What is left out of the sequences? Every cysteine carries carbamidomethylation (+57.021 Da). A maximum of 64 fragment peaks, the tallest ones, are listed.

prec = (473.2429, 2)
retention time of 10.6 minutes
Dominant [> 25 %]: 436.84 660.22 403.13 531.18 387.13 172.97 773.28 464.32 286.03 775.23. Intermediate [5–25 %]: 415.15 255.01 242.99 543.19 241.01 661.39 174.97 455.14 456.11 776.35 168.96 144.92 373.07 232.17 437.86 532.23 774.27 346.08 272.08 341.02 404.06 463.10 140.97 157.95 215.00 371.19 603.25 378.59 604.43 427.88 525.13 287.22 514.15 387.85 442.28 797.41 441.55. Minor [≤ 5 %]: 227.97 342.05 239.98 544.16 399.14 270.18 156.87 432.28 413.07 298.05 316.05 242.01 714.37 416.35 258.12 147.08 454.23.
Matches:
- TAIEQGNGR, 99%
Mods: none | Precursor error: +3.9 ppm | Bond coverage: 7 of 8 | Protein's organism: Escherichia coli | Neutral mass: 944.471 Da | Order taken from the database: T1-A2
Annotated peaks:
a2 144.92
y1-NH3 157.95
b2 172.97
y1 174.97
y2-NH3 215.00
y2 232.17
a3 258.12
b3 286.03
y3 346.08
y7^2 387.13
y4 403.13
y4 13C 404.06
b4 415.15
b4 13C 416.35
precursor-H2O^2 464.32
y5-NH3 514.15
b5-H2O 525.13
y5 531.18
y5 13C 532.23
b5 543.19
b5 13C 544.16
y6 660.22
y6 13C 661.39
b7 714.37
y7 773.28
y7 13C 774.27

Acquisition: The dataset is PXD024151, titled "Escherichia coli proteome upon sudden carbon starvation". Origin (species): Escherichia coli. Conditions of this sample: material: cells. Digestion was done with trypsin. The instrument was LTQ Orbitrap Elite, and the fragmentation method was CID. MS2 resolution: low (0.5 m/z tolerance).